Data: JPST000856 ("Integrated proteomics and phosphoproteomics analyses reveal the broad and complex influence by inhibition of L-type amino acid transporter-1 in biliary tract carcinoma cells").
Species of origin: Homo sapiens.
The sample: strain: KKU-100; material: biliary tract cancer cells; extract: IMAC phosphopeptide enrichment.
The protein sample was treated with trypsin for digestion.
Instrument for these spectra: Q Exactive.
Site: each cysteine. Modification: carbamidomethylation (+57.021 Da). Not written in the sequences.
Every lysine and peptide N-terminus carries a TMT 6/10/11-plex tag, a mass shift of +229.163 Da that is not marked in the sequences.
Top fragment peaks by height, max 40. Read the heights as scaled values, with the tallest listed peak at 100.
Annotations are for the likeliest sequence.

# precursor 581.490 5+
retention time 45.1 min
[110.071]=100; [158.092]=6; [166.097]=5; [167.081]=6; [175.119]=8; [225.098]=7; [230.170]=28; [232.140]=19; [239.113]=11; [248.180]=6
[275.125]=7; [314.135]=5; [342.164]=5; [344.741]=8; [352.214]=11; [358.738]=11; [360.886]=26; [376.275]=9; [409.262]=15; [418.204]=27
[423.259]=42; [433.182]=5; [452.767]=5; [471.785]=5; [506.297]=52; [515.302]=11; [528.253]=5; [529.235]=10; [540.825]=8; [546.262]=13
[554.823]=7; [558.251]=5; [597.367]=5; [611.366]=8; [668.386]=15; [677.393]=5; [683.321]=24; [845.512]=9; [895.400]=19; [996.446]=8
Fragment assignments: 110.07 is Imm-H; 158.09 is y1-NH3; 175.12 is y1; 225.10 is int. SH; 230.17 is whole tag; 232.14 is y2; 239.11 is int. HT; 275.13 is int. HH; 314.14 is int. TPD; 342.16 is y6++; 358.74 is b2++; 418.20 is y4; 423.26 is b3++; 471.79 is b4++; 506.30 is b5-H3PO4++; 528.25 is y5-H2O; 529.24 is y5-NH3; 546.26 is y5; 554.82 is b6-H3PO4++; 558.25 is y10-H2O++; 611.37 is b7-H3PO4++; 668.39 is b8-H3PO4++; 683.32 is y6; 845.51 is b3; 895.40 is y8; 996.45 is y9
Rank 1: KEEPS[+79.9663]PLNLSHHTPDHQGEGR
Match probability: 0.95
Mods: phosphorylation on S5
Calculated mass: 2902.4129 Da
Intensity explained: 79%
Bond coverage: 10 of 20
From protein: Ataxin-1-like (ATXN1L, P0C7T5)
Species: Homo sapiens
Observed mass: 2902.414 Da